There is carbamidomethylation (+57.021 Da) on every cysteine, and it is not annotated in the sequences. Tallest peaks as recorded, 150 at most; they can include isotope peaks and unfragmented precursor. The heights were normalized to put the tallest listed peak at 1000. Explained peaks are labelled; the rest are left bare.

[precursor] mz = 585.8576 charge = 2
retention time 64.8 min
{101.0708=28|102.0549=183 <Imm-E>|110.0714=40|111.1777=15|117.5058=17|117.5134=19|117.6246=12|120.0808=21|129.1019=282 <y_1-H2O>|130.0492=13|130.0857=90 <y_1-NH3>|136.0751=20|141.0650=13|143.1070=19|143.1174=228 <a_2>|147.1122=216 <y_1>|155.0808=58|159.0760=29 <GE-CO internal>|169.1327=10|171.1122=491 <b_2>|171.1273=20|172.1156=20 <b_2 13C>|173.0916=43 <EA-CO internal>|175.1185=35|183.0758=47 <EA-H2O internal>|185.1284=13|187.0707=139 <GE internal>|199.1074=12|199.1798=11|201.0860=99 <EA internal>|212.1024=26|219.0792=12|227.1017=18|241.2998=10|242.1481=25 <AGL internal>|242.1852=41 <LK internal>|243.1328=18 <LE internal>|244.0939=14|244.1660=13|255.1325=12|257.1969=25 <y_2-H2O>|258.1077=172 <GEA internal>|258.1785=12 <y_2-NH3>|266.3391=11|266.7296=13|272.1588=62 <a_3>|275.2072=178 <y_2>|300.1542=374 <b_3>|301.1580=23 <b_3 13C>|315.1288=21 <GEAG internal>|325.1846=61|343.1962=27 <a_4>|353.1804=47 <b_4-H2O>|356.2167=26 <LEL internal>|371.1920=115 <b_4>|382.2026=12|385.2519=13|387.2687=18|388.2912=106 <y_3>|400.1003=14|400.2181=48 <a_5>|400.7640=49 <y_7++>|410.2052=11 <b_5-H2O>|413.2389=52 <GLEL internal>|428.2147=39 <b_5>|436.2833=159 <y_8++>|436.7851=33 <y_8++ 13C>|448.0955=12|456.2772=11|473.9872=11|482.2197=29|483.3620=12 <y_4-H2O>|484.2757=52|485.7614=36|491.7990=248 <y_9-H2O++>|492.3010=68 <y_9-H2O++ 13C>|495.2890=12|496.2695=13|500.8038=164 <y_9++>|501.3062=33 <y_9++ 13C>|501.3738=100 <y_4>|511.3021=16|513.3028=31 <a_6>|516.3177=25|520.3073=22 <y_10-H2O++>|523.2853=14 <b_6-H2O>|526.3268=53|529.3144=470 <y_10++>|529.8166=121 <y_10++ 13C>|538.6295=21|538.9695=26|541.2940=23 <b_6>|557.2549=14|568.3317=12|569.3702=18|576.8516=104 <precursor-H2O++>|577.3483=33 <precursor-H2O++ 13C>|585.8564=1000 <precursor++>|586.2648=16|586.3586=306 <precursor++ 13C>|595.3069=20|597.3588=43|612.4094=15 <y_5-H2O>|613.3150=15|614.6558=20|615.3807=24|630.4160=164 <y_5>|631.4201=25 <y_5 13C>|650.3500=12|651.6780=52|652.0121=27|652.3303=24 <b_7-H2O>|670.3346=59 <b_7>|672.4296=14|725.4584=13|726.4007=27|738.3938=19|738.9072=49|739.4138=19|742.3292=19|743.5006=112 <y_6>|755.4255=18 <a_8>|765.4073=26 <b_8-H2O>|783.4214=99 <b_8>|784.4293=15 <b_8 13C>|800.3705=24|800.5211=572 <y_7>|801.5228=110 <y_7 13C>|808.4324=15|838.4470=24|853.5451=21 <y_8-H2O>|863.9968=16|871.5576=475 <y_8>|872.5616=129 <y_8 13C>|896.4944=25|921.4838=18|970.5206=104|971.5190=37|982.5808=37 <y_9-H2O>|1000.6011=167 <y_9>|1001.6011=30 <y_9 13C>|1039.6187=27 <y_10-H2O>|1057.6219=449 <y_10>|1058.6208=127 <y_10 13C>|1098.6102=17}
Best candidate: LGEAGLELLKK
Match confidence: 0.99
Runners-up: nothing close
Chemical formula: C53H95N13O16
Calculated mass: 1169.7020 Da
Error: -1.1 ppm
Protein: D-3-phosphoglycerate dehydrogenase (AXG93_1333s1150, A0A176WQX5)
Location: 98-108
Protein's organism: Marchantia polymorpha
Observed mass: 1169.701 Da

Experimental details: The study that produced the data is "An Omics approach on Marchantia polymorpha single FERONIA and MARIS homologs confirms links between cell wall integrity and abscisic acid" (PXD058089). The biological material was derived from Marchantia polymorpha. The sample: run type: fraction series; material: thallus with rhizoids; pooled conditions: Tak-1, Tak-2, Mpfer-1, Mpmri-1; extract: strong cation exchange fractionation; fraction: SCX fraction 8. The proteins were cleaved with trypsin. Spectra were recorded on Q Exactive Plus using HCD fragmentation.